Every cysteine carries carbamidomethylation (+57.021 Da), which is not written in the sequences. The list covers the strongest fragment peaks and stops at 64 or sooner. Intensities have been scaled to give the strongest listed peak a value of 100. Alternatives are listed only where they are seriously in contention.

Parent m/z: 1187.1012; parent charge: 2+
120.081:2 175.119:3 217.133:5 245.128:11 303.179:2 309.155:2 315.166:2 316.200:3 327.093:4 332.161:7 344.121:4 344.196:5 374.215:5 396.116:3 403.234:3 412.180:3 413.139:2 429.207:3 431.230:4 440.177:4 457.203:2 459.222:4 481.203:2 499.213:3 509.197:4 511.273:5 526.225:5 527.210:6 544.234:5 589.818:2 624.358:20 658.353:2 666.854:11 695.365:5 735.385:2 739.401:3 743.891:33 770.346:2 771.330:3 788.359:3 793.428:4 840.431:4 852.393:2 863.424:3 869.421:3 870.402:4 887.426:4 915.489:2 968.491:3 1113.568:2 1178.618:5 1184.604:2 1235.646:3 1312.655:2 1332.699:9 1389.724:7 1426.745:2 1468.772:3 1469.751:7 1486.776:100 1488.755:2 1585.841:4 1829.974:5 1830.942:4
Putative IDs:
- DNGGLSPFVPGPGPLQTDLHAQR [0.99]
Chemical formula: C104H161N31O33
Monoisotopic mass: 2372.1873 Da
Mass error: +0.2 ppm
Share of listed intensity explained: 86%
Order taken from the database: D1-G4, P7-F8, P14-L15, T17-D18
Annotation:
120.081 2 Imm-F
175.119 3 y1
217.133 5 int(PF-CO)
245.128 11 int(PF)
303.179 2 y2
309.155 2 int(PGPG)
315.166 2 int(GGLS)
316.200 3 none
327.093 4 b4-NH3
332.161 7 int(SPF)
344.121 4 b4
344.196 5 int(PFV)
374.215 5 y3
396.116 3 none
403.234 3 none
412.180 3 none
413.139 2 none
429.207 3 a5
431.230 4 int(SPFV)
440.177 4 b5-NH3
457.203 2 b5
459.222 4 none
481.203 2 none
499.213 3 none
509.197 4 none
511.273 5 y4
526.225 5 b6-H2O
527.210 6 b6-NH3
544.234 5 b6
589.818 2 none
624.358 20 y5
658.353 2 none
666.854 11 y12++
695.365 5 y13++
735.385 2 y14-NH3++
739.401 3 none
743.891 33 y14++
770.346 2 b8-H2O
771.330 3 b8-NH3
788.359 3 b8
793.428 4 y15++
840.431 4 y7
852.393 2 none
863.424 3 none
869.421 3 b9-H2O
870.402 4 b9-NH3
887.426 4 b9
915.489 2 y17++
968.491 3 y8
1113.568 2 none
1178.618 5 y10
1184.604 2 none
1235.646 3 y11
1312.655 2 none
1332.699 9 y12
1389.724 7 y13
1426.745 2 none
1468.772 3 y14-H2O
1469.751 7 y14-NH3
1486.776 100 y14
1488.755 2 none
1585.841 4 y15
1829.974 5 y17
1830.942 4 none

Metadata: Sample details: run type: standard. The method of fragmentation was HCD. The sample consists of synthetic peptides.